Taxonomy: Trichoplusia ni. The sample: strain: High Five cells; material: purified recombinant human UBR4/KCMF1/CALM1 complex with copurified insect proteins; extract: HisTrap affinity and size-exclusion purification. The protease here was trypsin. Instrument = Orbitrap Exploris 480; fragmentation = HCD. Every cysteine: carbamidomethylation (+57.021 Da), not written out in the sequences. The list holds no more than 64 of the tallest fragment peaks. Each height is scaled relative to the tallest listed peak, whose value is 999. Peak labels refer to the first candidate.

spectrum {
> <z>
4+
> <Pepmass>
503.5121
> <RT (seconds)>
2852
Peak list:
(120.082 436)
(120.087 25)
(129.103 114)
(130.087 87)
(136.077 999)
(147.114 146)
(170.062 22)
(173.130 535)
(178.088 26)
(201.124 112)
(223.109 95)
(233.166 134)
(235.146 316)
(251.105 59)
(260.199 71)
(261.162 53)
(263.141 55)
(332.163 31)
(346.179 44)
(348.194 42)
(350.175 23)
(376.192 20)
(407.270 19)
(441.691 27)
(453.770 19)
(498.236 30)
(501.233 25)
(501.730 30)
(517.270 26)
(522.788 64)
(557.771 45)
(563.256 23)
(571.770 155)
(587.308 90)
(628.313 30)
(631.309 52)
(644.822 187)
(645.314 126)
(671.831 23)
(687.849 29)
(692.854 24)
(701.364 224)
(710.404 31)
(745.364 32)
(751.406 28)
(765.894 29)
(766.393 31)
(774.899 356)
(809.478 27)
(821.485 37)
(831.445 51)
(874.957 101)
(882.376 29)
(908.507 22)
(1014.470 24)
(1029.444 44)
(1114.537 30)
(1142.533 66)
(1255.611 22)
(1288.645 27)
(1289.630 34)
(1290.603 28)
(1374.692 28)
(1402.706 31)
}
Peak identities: 147.114 (y1) | 260.199 (y2) | 407.270 (y3) | 751.406 (y6) | 522.788 (y8^2+) | 587.308 (y9^2+) | 1288.645 (y10) | 644.822 (y10^2+) | 701.364 (y11^2+) | 774.899 (y12^2+) | 831.445 (y13^2+) | 874.957 (y14^2+) | 263.141 (b2) | 350.175 (b3) | 129.103 (y1-H2O) | 130.087 (y1-NH3) | 692.854 (y11-NH3^2+) | 765.894 (y12-H2O^2+) | 766.393 (y12-NH3^2+) | 332.163 (b3-H2O) | 235.146 (a2) | 173.130 (int SL-CO) | 201.124 (int SL) | 223.109 (int YS-CO) | 233.166 (int LF-CO) | 251.105 (int YS) | 261.162 (int LF) | 348.194 (int SLF) | 376.192 (int FLD) | 120.082 (imm. F) | 136.077 (imm. Y)
Putative peptide: VYSLFLDEHRSEQFLK (99%)
Modified residues: none; Formula: C93H139N23O27; Error: -0.9 ppm; Matched intensity: 79%; Source protein: RuvB-like helicase (LOC113508933, A0A7E5X5W2); Residues: 428-443; Stretches of unproven order: V1-Y2, H9-R10, S11-Q13